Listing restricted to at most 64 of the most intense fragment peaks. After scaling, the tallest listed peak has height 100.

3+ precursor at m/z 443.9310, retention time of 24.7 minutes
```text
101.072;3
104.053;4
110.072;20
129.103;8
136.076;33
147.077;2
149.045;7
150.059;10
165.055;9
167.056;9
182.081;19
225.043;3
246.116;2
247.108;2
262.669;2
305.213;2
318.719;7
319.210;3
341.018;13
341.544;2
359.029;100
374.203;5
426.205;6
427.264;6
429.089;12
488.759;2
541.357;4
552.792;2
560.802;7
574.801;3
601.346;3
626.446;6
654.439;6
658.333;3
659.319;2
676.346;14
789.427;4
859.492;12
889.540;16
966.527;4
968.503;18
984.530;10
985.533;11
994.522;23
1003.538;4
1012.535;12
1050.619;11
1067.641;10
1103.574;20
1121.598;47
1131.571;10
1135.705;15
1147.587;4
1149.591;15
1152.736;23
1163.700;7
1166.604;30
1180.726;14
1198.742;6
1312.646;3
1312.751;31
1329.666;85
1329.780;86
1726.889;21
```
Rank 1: KRQKIQRELM
Conf.: good
Competing matches: none
Modifications: none | Calculated mass: 1328.7711 Da | Precursor mass error: +0.1 ppm | Protein match: Zinc finger CCCH domain-containing protein 13 (ZC3H13, Q5T200) | Residues: 169-178 | Protein's organism: Homo sapiens | Precursor neutral mass: 1328.771 Da
Peak identities:
1329.780 parent
1152.736 a9
676.346 y5
1180.726 b9
1050.619 b8-NH3
1067.641 b8
150.059 y1
318.719 b5-H2O 2+
1163.700 b9-NH3
626.446 a5
654.439 b5
104.053 imm M
541.357 b4
789.427 y6
319.210 b5-NH3 2+
601.346 y9 2+
658.333 y5-H2O
101.072 imm Q
659.319 y5-NH3
262.669 b4-NH3 2+

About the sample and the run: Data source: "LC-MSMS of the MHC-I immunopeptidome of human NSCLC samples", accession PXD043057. This sample is of Homo sapiens origin. Sample details: material: lung tumor tissue; clinical group: non-small cell lung carcinoma; extract: MHC class I immunoprecipitation (W6/32), eluted peptides. Take into account that no protease digestion was applied to these peptides. Acquisition was done on orbitrap.